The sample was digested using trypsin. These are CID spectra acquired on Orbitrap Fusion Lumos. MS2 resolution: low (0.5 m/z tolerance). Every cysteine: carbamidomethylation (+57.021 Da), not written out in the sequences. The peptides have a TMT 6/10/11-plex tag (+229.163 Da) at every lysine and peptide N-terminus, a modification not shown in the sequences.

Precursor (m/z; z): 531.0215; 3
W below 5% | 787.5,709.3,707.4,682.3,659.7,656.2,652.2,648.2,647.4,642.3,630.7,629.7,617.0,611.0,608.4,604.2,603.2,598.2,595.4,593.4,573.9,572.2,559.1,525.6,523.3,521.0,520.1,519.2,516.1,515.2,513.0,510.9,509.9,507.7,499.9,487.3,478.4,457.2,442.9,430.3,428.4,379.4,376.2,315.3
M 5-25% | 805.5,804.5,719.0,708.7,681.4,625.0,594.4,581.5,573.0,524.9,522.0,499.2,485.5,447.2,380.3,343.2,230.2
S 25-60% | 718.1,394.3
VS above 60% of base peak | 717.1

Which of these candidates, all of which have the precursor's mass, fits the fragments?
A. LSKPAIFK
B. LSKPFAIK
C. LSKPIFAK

Option C. In terms of matched b and y ions, the counts are 13 for A, 12 for B and 15 for C.

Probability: 0.99
Fragment matches: 376.2 (y1), 447.2 (y2), 594.4 (y3), 707.4 (y4), 804.5 (y5), 581.5 (y6++), 625.0 (y7++), 343.2 (b1), 787.5 (b3), 499.2 (b5++), 608.4 (b7++), 394.3 (b3++ or y5-NH3++), 524.9 (p-H2O+++), 595.4 (y3 iso1), 805.5 (y5 iso1)